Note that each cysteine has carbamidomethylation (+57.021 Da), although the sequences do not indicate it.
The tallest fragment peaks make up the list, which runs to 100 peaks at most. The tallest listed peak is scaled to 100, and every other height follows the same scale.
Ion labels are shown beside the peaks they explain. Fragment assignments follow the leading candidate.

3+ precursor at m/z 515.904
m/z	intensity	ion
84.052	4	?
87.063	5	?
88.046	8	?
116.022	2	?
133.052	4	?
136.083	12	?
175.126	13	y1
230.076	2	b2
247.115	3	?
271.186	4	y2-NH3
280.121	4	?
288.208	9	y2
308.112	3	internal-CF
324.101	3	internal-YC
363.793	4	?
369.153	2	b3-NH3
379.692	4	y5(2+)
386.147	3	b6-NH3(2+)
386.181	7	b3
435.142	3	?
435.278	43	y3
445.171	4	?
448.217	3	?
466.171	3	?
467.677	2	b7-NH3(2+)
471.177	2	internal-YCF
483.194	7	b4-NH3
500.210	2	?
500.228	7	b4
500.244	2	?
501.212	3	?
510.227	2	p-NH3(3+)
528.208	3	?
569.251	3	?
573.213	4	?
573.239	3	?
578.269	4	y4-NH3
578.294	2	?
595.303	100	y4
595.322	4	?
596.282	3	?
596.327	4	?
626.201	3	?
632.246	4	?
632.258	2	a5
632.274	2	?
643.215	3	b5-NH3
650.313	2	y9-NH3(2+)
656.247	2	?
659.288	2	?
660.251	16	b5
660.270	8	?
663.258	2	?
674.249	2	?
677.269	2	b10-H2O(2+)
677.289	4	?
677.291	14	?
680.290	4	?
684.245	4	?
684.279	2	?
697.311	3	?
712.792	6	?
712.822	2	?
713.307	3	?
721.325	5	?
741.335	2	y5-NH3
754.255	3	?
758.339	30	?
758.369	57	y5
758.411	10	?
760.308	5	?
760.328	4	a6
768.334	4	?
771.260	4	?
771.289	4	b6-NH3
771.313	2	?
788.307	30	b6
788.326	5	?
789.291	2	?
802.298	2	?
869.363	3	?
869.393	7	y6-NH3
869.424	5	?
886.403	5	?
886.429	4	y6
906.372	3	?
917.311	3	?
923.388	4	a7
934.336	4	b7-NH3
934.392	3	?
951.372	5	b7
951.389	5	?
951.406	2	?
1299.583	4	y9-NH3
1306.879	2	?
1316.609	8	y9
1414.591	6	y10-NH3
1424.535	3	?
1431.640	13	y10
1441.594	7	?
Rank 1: NDRNCQYCFLR (99%)
Mods: only the fixed ones
Theoretical neutral mass: 1544.6613 Da
Share of listed intensity explained: 59%
Backbone bonds with an ion: 10 of 10
Source protein: Uncharacterized protein (FJT64_027093, A0A6A4WEC6)
Protein's organism: Amphibalanus amphitrite
Neutral mass: 1544.690 Da

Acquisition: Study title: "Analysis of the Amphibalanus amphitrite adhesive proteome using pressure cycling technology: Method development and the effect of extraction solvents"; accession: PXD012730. The sample under study is from Amphibalanus amphitrite. The study develops a pressure cycling technology workflow for extracting and digesting proteins from acorn barnacle adhesive (gummy glue) for proteomics. It compares several extraction solvents under pressure (100% or 30% hexafluoroisopropanol, 8 M urea, 60% methanol and combinations), each in triplicate. Peptides were generated by digestion with trypsin. Spectra were acquired on TripleTOF 5600.